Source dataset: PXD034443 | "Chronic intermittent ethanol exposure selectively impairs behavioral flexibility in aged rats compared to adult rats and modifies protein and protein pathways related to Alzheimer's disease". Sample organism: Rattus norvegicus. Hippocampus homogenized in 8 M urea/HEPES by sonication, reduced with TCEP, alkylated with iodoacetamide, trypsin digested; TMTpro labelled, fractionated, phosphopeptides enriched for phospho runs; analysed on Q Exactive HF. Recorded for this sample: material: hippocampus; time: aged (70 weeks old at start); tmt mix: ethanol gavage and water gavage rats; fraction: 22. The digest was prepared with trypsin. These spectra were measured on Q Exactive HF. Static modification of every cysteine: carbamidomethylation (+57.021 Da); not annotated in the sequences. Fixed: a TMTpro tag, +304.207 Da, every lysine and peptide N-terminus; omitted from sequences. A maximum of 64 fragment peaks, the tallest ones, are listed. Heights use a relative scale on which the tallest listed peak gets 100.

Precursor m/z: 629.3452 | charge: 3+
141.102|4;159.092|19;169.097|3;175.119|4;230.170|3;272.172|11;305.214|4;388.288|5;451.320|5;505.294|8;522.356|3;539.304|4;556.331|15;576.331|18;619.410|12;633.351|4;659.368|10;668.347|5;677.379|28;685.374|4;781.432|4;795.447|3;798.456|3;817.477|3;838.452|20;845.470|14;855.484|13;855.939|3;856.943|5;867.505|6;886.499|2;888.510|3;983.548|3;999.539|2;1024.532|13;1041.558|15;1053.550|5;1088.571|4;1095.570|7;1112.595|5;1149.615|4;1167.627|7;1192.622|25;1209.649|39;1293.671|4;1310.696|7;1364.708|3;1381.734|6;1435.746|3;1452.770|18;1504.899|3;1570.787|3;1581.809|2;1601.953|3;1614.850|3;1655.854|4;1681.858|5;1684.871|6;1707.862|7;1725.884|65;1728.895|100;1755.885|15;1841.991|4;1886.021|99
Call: EAATPAWGLEQRPR
Match probability: 99%
Close rivals: nothing close
Mods: only the fixed ones | Formula: C77[13C]7H133N23[15N]2O24 | Calculated monoisotopic mass: 1885.0131 Da | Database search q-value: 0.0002 | Order not fixed by the main ion series: Q11-R12
Fragment ions: 141.102 PA-CO internal, 159.092 imm W, 169.097 PA internal, 175.119 y1, 272.172 y2, 305.214 intact tag, 505.294 b2, 539.304 y4-NH3, 556.331 y4, 576.331 b3, 659.368 b4-H2O, 668.347 y5-NH3, 677.379 b4, 685.374 y5, 781.432 y6-NH3, 798.456 y6, 817.477 a6, 838.452 y7-NH3, 845.470 b6, 855.484 y7, 1024.532 y8-NH3, 1041.558 y8, 1088.571 b8, 1095.570 y9-NH3, 1112.595 y9, 1192.622 y10-NH3, 1209.649 y10, 1293.671 y11-NH3, 1310.696 y11, 1364.708 y12-NH3, 1381.734 y12, 1435.746 y13-NH3, 1452.770 y13, 1614.850 b12, 1886.021 parent